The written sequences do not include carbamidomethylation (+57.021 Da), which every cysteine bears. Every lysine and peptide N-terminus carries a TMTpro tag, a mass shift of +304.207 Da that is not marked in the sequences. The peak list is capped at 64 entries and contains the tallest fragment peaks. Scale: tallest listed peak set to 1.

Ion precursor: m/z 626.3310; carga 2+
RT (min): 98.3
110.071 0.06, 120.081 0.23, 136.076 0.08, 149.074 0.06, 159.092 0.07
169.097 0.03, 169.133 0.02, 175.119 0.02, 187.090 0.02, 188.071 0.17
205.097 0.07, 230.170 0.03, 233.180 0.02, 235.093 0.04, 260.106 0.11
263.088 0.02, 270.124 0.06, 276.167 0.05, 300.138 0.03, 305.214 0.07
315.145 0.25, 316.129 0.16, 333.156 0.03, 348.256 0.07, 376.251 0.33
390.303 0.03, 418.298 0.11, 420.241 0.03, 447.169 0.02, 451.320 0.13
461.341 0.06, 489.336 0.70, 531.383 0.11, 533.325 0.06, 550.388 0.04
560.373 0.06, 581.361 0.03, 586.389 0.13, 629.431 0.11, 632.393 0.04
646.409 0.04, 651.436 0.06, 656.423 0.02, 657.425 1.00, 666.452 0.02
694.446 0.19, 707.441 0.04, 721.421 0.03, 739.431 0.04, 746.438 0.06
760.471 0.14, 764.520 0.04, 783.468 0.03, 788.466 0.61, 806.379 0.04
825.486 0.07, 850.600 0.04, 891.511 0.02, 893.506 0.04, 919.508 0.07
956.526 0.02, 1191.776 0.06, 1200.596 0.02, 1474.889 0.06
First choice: ALPAMMQW
Assignment confidence: 99%
Calculated mass: 1250.6476 Da | Precursor mass error: -0.1 ppm | Explained intensity: 63% | Bonds covered: 7 of 7 | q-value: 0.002 | Protein: Phosphatidylinositol-specific phospholipase C, X domain containing 3 (Plcxd3, D4A1H2) | Protein's organism: Rattus norvegicus | Peptide ends: one end was not made by the enzyme | Order taken from the database: none
Fragment matches:
mz,ion
159.092,immonium W
169.097,PA internal
205.097,y1
235.093,MM-CO internal
260.106,MQ internal
263.088,MM internal
300.138,PAM internal
305.214,whole tag
315.145,y2-H2O
316.129,y2-NH3
333.156,y2
348.256,a1
376.251,b1
447.169,y3-NH3
461.341,a2
489.336,b2
586.389,b3
629.431,a4
657.425,b4
760.471,a5
788.466,b5
891.511,a6
919.508,b6

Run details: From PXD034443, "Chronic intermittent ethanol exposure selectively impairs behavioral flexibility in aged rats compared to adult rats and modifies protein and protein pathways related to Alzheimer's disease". The sample material stems from Rattus norvegicus. Sample conditions: material: hippocampus; time: aged (70 weeks old at start); tmt mix: ethanol gavage and water gavage rats; fraction: 15. Protease for the digest: trypsin. The spectra were recorded on Q Exactive HF.